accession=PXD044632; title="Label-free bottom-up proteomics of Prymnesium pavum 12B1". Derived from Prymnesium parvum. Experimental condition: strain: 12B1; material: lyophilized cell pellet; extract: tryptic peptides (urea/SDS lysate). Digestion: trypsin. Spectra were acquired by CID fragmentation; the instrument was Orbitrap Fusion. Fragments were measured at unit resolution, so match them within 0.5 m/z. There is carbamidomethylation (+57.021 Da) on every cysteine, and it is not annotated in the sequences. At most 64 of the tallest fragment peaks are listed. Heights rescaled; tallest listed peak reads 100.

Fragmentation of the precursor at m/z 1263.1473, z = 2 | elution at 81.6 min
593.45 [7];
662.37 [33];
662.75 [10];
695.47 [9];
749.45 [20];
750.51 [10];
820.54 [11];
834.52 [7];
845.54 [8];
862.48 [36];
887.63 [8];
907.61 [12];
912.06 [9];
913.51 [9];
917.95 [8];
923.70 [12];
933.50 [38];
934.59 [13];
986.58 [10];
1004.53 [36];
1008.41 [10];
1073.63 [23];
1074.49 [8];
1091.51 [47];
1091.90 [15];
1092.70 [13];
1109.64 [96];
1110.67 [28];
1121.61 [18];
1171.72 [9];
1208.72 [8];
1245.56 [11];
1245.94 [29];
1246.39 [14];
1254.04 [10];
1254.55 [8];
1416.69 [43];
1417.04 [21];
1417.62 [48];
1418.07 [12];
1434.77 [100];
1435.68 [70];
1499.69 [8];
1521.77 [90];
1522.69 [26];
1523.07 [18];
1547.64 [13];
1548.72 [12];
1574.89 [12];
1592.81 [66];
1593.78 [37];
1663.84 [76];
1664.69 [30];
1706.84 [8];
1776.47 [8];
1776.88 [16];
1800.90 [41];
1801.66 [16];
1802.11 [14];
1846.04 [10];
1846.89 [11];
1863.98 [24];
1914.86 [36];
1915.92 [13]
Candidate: SPVITLNHAASPLDTTSASPYVQR
Assignment confidence: 99%
Lower-ranked matches: none
Explained intensity: 76%
Cleavages seen: 13 of 23
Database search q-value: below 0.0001
Protein's organism: Prymnesium parvum
Precursor neutral mass: 2524.280 Da
Residues whose order the peaks leave open: S1-V3, I4-L6, P12-D14, P20-R24
Identified fragments: 593.45: b6-18 | 662.37: y5 | 749.45: y6 | 750.51: y6 M+1 | 820.54: y7 | 834.52: a8 | 845.54: b8-17 | 862.48: b8 | 907.61: y8 | 933.50: b9 | 934.59: b9 M+1 | 986.58: b10-18 | 1004.53: b10 | 1008.41: y9 | 1073.63: b11-18 | 1091.51: b11 | 1109.64: y10 | 1110.67: y10 M+1 | 1121.61: y21^2 | 1254.04: p-18^2 | 1416.69: b14 | 1434.77: y13 | 1435.68: y13 M+1 | 1499.69: b15-18 | 1521.77: y14 | 1522.69: y14 M+1 | 1574.89: y15-18 | 1592.81: y15 | 1593.78: y15 M+1 | 1663.84: y16 | 1664.69: y16 M+1 | 1776.88: b18 | 1800.90: y17 | 1846.04: b19-18 | 1863.98: b19 | 1914.86: y18 | 1915.92: y18 M+1